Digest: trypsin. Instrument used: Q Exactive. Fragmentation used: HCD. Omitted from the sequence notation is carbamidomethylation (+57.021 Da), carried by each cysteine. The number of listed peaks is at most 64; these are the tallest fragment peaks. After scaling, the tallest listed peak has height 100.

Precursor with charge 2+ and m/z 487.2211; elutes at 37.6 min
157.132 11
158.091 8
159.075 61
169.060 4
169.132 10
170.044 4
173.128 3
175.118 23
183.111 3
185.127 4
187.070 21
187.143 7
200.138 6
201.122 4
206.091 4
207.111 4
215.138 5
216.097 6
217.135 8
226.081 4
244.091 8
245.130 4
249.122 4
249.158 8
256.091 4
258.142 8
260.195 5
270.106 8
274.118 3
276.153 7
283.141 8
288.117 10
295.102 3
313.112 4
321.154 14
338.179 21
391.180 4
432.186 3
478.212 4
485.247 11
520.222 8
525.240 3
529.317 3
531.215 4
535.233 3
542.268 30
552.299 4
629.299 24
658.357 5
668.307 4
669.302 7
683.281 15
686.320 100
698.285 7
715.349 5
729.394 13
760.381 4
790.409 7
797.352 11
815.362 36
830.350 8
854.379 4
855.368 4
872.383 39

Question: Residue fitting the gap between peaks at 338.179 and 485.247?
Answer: A residue mass of 147.068, that of phenylalanine (F), matches the observed gap of 147.068.

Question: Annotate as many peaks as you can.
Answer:
y6: 686.320
b2: 159.075
y8: 872.383
y7: 815.362
y4: 542.268
y5: 629.299
y1: 175.118
GE internal: 187.070
y2: 338.179
y2-17: 321.154
y7-18: 797.352
y3: 485.247
b3: 288.117
y1-17: 158.091
b3-18: 270.106
GEG internal: 244.091
y6-18: 668.307
GE-18 internal: 169.060
p-18(2+): 478.212
y8-18: 854.379
GEG-18 internal: 226.081
y4-17: 525.240

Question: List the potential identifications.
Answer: TGEGSGFYR, 0.99